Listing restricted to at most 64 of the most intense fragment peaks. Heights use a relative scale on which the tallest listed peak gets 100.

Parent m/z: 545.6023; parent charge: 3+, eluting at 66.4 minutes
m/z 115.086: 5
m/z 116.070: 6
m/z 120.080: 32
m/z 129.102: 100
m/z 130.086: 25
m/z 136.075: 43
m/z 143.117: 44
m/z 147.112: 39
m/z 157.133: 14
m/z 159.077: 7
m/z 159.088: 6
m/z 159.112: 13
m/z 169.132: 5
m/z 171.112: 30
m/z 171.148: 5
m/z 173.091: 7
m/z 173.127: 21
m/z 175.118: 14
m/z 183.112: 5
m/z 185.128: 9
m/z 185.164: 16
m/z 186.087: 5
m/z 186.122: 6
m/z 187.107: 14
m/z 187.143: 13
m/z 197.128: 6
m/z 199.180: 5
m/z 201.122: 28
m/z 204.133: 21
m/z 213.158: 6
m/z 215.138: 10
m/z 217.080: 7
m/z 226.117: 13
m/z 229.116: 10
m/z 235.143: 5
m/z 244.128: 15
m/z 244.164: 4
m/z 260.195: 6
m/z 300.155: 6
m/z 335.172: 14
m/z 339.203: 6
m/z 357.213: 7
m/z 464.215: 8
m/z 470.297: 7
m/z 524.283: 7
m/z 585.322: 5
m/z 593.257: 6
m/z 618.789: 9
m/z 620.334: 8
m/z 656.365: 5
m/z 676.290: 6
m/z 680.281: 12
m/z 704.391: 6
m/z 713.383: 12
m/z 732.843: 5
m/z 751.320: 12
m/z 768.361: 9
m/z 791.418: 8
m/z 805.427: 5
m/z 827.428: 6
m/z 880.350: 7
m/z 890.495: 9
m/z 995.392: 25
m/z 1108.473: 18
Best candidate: VALDKLN[Deamidated]EASQ[Deamidated]EMGK, probability 0.98
Monoisotopic mass: 1633.7869 Da
Share of listed intensity explained: 49%
Backbone bonds with an ion: 12 of 14
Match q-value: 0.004
Peaks accounted for:
129.102 y1-H2O+
130.086 y1-NH3+
143.117 a2+
147.112 y1+
171.112 b2+
186.122 y2-H2O+
187.107 y2-NH3+
204.133 y2+
300.155 internal ALD
335.172 y3+
357.213 internal LDK
464.215 y4+
470.297 internal LDKL
593.257 y5+
618.789 y11++
680.281 y6+
732.843 y13++
751.320 y7+
768.361 y14++
995.392 y9+
1108.473 y10+

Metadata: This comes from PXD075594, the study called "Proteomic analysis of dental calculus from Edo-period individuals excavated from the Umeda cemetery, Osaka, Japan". Palaeoproteomic analysis of dental calculus from premodern commoners buried in an urban cemetery, used to identify dietary proteins and assess the accessibility of food items. Calculus from each individual was extracted separately, and EDTA and pellet fractions were analysed by LC-MS/MS alongside bone collagen stable isotope analysis. Sample details: organism: Homo sapiens; material: dental calculus (archaeological). Proteins were subjected to digestion with trypsin. Instrument: Q Exactive Plus (fragmentation by HCD).